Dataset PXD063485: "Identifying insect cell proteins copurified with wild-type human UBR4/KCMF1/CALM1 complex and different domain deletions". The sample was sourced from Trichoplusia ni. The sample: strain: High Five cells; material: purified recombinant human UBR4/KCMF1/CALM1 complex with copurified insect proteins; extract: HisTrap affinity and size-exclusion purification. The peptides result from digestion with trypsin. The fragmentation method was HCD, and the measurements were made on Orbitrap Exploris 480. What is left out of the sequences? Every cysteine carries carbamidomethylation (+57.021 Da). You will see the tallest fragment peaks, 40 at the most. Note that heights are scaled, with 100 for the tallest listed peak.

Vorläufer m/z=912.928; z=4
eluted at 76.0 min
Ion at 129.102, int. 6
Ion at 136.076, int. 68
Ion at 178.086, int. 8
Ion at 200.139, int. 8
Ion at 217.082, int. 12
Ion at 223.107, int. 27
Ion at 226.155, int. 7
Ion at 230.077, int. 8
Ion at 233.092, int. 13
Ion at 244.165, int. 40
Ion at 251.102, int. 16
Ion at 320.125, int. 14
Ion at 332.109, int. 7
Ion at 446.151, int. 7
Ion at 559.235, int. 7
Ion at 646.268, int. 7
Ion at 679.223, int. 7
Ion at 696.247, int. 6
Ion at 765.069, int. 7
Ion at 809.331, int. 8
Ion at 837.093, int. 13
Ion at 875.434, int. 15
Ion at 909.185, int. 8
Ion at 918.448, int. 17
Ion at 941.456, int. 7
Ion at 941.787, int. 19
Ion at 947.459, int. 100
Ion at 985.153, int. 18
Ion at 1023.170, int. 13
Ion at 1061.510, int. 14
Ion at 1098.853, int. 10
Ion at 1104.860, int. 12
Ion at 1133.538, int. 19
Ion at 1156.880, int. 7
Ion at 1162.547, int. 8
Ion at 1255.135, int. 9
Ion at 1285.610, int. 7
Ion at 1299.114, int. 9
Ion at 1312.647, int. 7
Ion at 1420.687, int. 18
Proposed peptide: YSSEDNISEDSEHLQIRTNSYMFRNISSTPK
Conf.: 90%
Not ruled out: -
Elemental formula: C154H238N44O57S
Calculated mass: 3647.6798 Da
Intensity explained: 82%
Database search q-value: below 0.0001
Protein's organism: Trichoplusia ni
Order taken from the database: S3-E4, S11-E12, H13-T29, P30-K31
Fragment ions:
Ion at 129.102, int. 6 "y(1)-H2O"
Ion at 136.076, int. 68 "immonium Y"
Ion at 178.086, int. 8 "n/a"
Ion at 200.139, int. 8 "n/a"
Ion at 217.082, int. 12 "internal-SE"
Ion at 223.107, int. 27 "a(2)"
Ion at 226.155, int. 7 "y(2)-H2O"
Ion at 230.077, int. 8 "internal-DN"
Ion at 233.092, int. 13 "b(2)-H2O"
Ion at 244.165, int. 40 "y(2)"
Ion at 251.102, int. 16 "b(2)"
Ion at 320.125, int. 14 "b(3)-H2O"
Ion at 332.109, int. 7 "internal-SED"
Ion at 446.151, int. 7 "internal-SEDN"
Ion at 559.235, int. 7 "n/a"
Ion at 646.268, int. 7 "n/a"
Ion at 679.223, int. 7 "b(6)-NH3"
Ion at 696.247, int. 6 "b(6)"
Ion at 765.069, int. 7 "y(19)³⁺"
Ion at 809.331, int. 8 "b(7)"
Ion at 837.093, int. 13 "y(21)³⁺"
Ion at 875.434, int. 15 "y(22)³⁺"
Ion at 909.185, int. 8 "n/a"
Ion at 918.448, int. 17 "y(23)³⁺"
Ion at 941.456, int. 7 "n/a"
Ion at 941.787, int. 19 "n/a"
Ion at 947.459, int. 100 "y(24)³⁺"
Ion at 985.153, int. 18 "y(25)³⁺"
Ion at 1023.170, int. 13 "y(26)³⁺"
Ion at 1061.510, int. 14 "y(27)³⁺"
Ion at 1098.853, int. 10 "n/a"
Ion at 1104.860, int. 12 "n/a"
Ion at 1133.538, int. 19 "y(29)³⁺"
Ion at 1156.880, int. 7 "n/a"
Ion at 1162.547, int. 8 "y(30)³⁺"
Ion at 1255.135, int. 9 "y(21)²⁺"
Ion at 1285.610, int. 7 "n/a"
Ion at 1299.114, int. 9 "n/a"
Ion at 1312.647, int. 7 "y(22)²⁺"
Ion at 1420.687, int. 18 "y(24)²⁺"